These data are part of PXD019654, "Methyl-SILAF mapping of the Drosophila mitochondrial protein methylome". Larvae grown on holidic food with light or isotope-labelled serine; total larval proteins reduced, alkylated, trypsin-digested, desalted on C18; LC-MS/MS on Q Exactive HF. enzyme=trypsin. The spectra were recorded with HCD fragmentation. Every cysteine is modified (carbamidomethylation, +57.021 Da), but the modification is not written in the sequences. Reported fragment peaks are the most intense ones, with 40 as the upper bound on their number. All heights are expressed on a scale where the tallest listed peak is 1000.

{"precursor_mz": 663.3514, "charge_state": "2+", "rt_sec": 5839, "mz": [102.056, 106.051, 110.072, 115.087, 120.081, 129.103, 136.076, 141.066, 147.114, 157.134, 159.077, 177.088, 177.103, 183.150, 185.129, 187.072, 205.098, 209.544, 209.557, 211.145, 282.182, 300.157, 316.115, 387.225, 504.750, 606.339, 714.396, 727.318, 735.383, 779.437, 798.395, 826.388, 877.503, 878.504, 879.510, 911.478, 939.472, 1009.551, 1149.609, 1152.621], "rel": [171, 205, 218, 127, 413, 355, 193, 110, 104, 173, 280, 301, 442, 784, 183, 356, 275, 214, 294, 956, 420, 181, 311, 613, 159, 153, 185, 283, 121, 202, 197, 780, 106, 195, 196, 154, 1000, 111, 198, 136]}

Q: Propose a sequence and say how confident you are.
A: GFEAGQHVIPLAS
Confidence in the match: 99%
Alternative assignments: none in contention

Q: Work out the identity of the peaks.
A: {"imm(E)": 102.056, "y1+": 106.051, "imm(H)": 110.072, "imm(F)": 120.081, "int(LA-CO)": 157.134, "y2-H2O+": 159.077, "y2+": 177.088, "a2+": 177.103, "int(IP-CO)": 183.150, "int(LA)": 185.129, "b2+": 205.098, "int(IP)": 211.145, "int(PLA)": 282.182, "y4+": 387.225, "b7+": 727.318, "a8+": 798.395, "b8+": 826.388, "a9+": 911.478, "b9+": 939.472, "b11+": 1149.609}

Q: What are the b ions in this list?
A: b2, b7, b8, b9 and b11.

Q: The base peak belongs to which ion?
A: m/z 939.472 is labelled b9+, which refers to the first 9 residues (GFEAGQHVI), charge 1+.